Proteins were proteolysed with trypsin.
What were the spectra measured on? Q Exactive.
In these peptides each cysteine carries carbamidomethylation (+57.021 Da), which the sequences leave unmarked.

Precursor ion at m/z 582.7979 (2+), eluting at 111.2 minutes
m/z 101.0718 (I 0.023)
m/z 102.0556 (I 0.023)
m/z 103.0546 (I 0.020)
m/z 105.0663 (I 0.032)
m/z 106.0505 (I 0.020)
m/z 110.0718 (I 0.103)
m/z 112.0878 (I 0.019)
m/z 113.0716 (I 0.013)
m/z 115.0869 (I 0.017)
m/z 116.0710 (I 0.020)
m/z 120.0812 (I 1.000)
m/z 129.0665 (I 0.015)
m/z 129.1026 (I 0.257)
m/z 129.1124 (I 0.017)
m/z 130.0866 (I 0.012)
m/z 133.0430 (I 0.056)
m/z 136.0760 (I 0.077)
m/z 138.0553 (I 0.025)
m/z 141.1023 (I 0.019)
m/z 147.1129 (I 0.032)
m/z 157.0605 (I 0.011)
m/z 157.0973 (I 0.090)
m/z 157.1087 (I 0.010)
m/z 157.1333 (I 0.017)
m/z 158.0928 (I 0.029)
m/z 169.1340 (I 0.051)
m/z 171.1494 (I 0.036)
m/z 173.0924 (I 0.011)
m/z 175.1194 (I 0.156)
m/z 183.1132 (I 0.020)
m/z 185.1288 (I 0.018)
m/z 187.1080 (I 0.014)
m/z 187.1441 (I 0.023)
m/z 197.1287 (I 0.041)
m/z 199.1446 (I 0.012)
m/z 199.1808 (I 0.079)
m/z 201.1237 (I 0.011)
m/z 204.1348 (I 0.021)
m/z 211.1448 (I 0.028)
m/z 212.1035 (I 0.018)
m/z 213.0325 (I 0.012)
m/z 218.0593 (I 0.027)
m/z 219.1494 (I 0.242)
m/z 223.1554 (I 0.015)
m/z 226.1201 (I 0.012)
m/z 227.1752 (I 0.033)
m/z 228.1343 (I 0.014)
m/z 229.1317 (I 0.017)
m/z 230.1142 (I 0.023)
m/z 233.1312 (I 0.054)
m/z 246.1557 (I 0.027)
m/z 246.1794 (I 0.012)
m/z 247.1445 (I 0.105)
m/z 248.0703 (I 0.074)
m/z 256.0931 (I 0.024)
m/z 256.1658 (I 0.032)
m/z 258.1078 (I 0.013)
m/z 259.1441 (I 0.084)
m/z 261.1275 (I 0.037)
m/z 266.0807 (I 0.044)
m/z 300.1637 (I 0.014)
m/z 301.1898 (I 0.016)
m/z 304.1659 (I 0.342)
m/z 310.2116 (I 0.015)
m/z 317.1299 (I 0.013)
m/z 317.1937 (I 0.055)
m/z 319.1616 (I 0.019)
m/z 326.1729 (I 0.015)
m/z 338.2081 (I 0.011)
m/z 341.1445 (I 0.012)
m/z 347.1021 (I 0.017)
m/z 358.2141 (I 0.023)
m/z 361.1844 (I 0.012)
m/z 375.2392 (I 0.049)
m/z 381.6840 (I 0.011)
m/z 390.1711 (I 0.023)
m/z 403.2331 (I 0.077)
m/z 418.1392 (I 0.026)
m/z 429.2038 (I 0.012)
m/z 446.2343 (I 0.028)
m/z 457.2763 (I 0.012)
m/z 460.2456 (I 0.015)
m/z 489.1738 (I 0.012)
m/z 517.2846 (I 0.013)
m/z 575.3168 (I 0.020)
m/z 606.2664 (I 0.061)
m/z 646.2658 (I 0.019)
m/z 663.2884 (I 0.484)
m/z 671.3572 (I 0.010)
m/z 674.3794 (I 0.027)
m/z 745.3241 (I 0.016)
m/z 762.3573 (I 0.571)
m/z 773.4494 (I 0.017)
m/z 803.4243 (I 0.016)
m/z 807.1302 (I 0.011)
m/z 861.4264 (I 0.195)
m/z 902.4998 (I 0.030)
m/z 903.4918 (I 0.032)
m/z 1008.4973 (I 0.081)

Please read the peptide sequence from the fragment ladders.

Taking the precursor at m/z 582.7979 with its charge of 2+, we get a neutral mass of 1163.581 Da.

The y series goes from the C-terminus, and its starting value is water plus a proton (19.018):
y1 175.1194: +156.1016 = R
y2 246.1557: +71.0363 = A
y3 317.1937: +71.0380 = A
y4 446.2343: +129.0406 = E
y5 606.2664: +160.0321 = C(+57.02)
y6 663.2884: +57.0220 = G
y7 762.3573: +99.0689 = V
y8 861.4264: +99.0691 = V
y9 1008.4973: +147.0709 = F
Last y -> MH+ (whole peptide): 156.09 = tentatively R, or G + V, order unknown

Reading the b ions from the N-terminus, with a proton (1.007) as the start:
b ion 157.0973: +156.0900 = tentatively R, or G + V, order unknown
b ion 304.1659: +147.0686 = F
b ion 403.2331: +99.0672 = V

From these steps alone: <gap 156.0900>FVVGCEAAR.

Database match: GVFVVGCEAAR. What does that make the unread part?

Gap 156.0900 -> GV (156.090)
Total: 1163.576 Da calculated, 1163.581 Da from the precursor.

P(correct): 0.99
Labelled peaks:
- 102.0556: immonium E
- 112.0878: immonium R-NH3
- 120.0812: immonium F
- 129.1026: a(2)
- 129.1124: immonium R
- 133.0430: immonium C(cam)
- 157.0973: b(2)
- 157.1087: y(1)-H2O
- 158.0928: y(1)-NH3
- 171.1494: int(VV-CO)
- 175.1194: y(1)
- 199.1446: int(VV)
- 218.0593: int(GC)
- 219.1494: int(VF-CO)
- 229.1317: y(2)-NH3
- 246.1557: y(2)
- 247.1445: int(VF)
- 256.1658: int(VVG)
- 300.1637: y(3)-NH3
- 304.1659: b(3)
- 317.1299: int(VGC)
- 317.1937: y(3)
- 347.1021: int(GCE)
- 375.2392: a(4)
- 381.6840: y(7)^2+
- 403.2331: b(4)
- 418.1392: int(GCEA)
- 446.2343: y(4)
- 606.2664: y(5)
- 646.2658: y(6)-NH3
- 663.2884: y(6)
- 745.3241: y(7)-NH3
- 762.3573: y(7)
- 861.4264: y(8)
- 1008.4973: y(9)